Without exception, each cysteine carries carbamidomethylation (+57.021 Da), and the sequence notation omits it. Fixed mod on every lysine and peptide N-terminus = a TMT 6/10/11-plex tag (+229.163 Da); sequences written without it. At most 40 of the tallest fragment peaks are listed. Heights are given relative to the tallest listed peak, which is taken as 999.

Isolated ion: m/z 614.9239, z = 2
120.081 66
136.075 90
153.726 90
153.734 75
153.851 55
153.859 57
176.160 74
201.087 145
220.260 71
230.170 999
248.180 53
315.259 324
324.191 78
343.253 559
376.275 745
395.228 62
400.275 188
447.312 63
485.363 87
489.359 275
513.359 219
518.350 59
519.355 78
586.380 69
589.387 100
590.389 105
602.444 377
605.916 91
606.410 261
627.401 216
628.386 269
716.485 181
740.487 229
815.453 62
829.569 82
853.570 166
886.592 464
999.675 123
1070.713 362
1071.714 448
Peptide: IGLNLIK
ID confidence: confident, 99%
Formula: C52[13C]8H107N11[15N]2O13
Precursor mass error: +1.0 ppm
Intensity explained: 67%
Bond coverage: 6 of 6
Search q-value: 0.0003
Organism: Oceanidesulfovibrio marinus
Precursor neutral mass: 1227.833 Da
Fragment assignments: 230.170 (whole tag) | 315.259 (a1) | 343.253 (b1) | 376.275 (y1) | 400.275 (b2) | 485.363 (a3) | 489.359 (y2) | 513.359 (b3) | 602.444 (y3) | 605.916 (p-H2O^2) | 606.410 (p-NH3^2) | 627.401 (b4) | 716.485 (y4) | 740.487 (b5) | 829.569 (y5) | 853.570 (b6) | 886.592 (y6)

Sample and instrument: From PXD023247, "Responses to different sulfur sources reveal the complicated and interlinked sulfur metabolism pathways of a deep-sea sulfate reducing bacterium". In terms of species, the sample is from Oceanidesulfovibrio marinus. Experimental condition: run type: fraction series; strain: CS1; material: cells. Cleaved with trypsin. Instrument and fragmentation method: Q Exactive Plus, HCD.